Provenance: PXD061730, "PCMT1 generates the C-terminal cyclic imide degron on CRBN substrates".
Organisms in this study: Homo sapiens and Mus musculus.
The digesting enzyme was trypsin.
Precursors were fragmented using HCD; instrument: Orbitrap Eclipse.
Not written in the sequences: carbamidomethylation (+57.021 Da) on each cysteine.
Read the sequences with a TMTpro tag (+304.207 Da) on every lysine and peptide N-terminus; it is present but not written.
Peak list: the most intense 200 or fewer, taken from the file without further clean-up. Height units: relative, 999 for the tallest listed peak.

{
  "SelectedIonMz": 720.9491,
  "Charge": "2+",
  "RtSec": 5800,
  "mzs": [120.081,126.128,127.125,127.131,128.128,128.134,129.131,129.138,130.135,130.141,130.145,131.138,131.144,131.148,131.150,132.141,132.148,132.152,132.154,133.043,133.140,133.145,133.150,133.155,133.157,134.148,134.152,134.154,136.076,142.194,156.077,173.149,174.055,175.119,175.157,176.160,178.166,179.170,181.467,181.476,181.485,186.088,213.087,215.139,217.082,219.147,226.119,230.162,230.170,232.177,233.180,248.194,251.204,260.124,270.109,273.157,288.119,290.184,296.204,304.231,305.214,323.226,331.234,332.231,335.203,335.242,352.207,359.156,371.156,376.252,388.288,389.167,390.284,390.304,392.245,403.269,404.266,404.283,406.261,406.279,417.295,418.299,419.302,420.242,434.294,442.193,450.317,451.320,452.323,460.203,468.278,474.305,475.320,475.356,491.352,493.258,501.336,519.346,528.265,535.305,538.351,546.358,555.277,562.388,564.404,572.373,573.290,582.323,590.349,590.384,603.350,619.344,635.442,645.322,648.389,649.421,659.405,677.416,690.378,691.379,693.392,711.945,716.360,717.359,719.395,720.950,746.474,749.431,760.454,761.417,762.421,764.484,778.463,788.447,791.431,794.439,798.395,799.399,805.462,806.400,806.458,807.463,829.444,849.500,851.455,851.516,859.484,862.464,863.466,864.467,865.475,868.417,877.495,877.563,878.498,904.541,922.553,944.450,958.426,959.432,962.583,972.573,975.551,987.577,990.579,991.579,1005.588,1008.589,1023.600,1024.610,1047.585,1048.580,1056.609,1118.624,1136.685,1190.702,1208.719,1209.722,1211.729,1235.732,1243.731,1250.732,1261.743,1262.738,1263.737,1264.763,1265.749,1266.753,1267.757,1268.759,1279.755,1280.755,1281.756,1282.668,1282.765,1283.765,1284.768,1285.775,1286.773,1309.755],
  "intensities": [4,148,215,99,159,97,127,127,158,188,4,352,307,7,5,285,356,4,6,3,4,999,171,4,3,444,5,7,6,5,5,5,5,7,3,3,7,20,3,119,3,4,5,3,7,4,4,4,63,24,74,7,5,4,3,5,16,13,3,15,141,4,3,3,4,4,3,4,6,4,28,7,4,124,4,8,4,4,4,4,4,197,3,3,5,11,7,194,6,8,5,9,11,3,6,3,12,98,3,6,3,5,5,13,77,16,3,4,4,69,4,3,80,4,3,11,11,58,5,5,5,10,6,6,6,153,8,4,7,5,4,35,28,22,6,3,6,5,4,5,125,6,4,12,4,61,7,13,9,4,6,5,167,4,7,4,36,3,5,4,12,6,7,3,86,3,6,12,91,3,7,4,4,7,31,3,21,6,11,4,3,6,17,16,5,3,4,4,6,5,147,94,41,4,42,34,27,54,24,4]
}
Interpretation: ITASEALK (prob. 0.99)
Chemical formula: C52[13C]14H115N11[15N]4O19; Calculated mass: 1439.8845 Da; Mass error: -0.6 ppm; Bond coverage: 7 of 7; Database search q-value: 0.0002; Stretches of unproven order: none
What each peak is: 451.32 y1 | 564.40 y2 | 635.44 y3 | 764.48 y4 | 851.52 y5 | 922.55 y6 | 1023.60 y7 | 418.30 b1 | 519.35 b2 | 590.38 b3 | 677.42 b4 | 806.46 b5 | 877.50 b6 | 990.58 b7 | 434.29 y1-NH3 | 746.47 y4-H2O | 904.54 y6-H2O | 1005.59 y7-H2O | 501.34 b2-H2O | 572.37 b3-H2O | 659.41 b4-H2O | 788.45 b5-H2O | 859.48 b6-H2O | 972.57 b7-H2O | 390.30 a1 | 491.35 a2 | 562.39 a3 | 649.42 a4 | 778.46 a5 | 849.50 a6 | 962.58 a7 | 711.95 prec-H2O^2 | 720.95 prec^2 | 217.08 int. SE | 260.12 int. TAS | 270.11 int. ASE-H2O | 288.12 int. ASE | 359.16 int. ASEA | 389.17 int. TASE | 305.21 intact tag | 126.13 reporter | 127.13 reporter | 127.13 reporter | 128.13 reporter | 128.13 reporter | 129.13 reporter | 129.14 reporter | 130.14 reporter | 130.14 reporter | 130.15 reporter | 131.14 reporter | 131.14 reporter | 131.15 reporter | 131.15 reporter | 132.14 reporter | 132.15 reporter | 132.15 reporter | 132.15 reporter | 133.14 reporter | 133.15 reporter | 133.15 reporter | 133.16 reporter | 133.16 reporter | 134.15 reporter | 134.15 reporter | 134.15 reporter | 419.30 b1 isotope | 452.32 y1 isotope | 807.46 b5 isotope | 878.50 b6 isotope | 991.58 b7 isotope | 1024.61 y7 isotope